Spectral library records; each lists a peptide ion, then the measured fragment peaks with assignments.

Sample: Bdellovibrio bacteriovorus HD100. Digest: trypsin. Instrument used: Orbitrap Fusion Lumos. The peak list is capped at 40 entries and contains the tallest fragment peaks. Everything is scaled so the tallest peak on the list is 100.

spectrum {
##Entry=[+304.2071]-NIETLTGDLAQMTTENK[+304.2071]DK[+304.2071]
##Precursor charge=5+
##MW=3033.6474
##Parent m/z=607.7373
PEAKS
[226.822, 100]
[532.340, 35] [b2]
[451.320, 28] [y1]
[722.417, 26] [y7^2]
[671.894, 25] [y6^2]
[419.257, 23] [b1]
[2980.741, 23]
[661.383, 20] [b3]
[239.095, 19]
[762.432, 19] [b4]
[824.447, 18]
[565.803, 17]
[548.372, 16]
[787.940, 15] [y8^2]
[725.377, 15]
[556.847, 13] [y4^2]
[621.371, 13] [y5^2]
[744.418, 13] [b4-H2O]
[274.103, 11] [internal TGD]
[714.412, 11]
[372.714, 10]
[299.061, 10]
[225.043, 10]
[240.095, 9]
[221.084, 9]
[566.349, 9] [y2]
[488.784, 9]
[226.043, 8]
[504.346, 8] [a2]
[691.392, 8]
[887.495, 7] [y10^2]
[286.139, 7] [internal GDL]
[476.925, 7]
[851.967, 7] [y9^2]
[745.184, 7]
[305.213, 6] [intact tag]
[2978.771, 6]
[1187.665, 6]
[274.688, 6]
[628.594, 6]
}
Estimated probability: 0.99